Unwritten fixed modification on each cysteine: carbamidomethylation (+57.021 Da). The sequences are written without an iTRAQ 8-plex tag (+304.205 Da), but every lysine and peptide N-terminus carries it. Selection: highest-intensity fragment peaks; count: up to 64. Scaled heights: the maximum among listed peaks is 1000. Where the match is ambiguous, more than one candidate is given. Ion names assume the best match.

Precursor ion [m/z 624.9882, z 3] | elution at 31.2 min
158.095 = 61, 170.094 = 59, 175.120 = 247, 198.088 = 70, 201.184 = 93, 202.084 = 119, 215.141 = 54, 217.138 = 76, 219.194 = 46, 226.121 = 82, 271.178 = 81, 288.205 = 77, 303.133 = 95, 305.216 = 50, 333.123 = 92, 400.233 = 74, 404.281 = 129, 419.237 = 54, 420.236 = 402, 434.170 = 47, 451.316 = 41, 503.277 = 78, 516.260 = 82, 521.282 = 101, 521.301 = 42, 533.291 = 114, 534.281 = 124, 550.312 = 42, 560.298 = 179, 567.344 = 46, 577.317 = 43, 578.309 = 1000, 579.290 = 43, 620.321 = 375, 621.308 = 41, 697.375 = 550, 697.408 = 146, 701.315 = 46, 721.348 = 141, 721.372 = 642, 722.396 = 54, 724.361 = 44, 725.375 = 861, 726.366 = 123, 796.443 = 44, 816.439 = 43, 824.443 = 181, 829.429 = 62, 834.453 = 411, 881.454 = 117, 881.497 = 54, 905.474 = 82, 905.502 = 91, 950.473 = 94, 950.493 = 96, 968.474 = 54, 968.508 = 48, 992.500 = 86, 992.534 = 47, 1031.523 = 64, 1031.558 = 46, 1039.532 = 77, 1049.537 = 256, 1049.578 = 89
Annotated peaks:
- 158.10: y1-NH3
- 175.12: y1
- 202.08: internal SN
- 215.14: internal LT
- 271.18: y2-NH3
- 288.21: y2
- 303.13: internal TSN
- 333.12: internal SNM
- 419.24: y3
- 420.24: b1
- 434.17: internal TSNM
- 503.28: b2-H2O
- 516.26: y4-NH3
- 521.28: b2
- 533.29: y4
- 550.31: a3
- 560.30: b3-H2O
- 578.31: b3
- 620.32: y5
- 721.37: y6
- 725.38: b4
- 816.44: y7-H2O
- 824.44: b5
- 834.45: y7
- 881.45: b6
- 905.47: y8
- 950.49: b7-H2O
- 968.51: b7
- 992.53: y9
- 1031.52: y10-H2O
- 1039.53: b8
- 1049.54: y10
Call: DTGFVGSALTSNMIR, probability 0.99
PTMs: only the fixed ones; Formula: C73[13C]7H133N22[15N]O26S; Calculated monoisotopic mass: 1871.9718 Da; Explained intensity: 69%; Bonds covered: 14 of 14; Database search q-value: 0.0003; Precursor neutral mass: 1871.943 Da; Order taken from the database: none

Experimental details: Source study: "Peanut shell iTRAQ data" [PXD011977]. The biological material was derived from Arachis hypogaea. The proteins had been digested by trypsin. Acquired on TripleTOF 5600.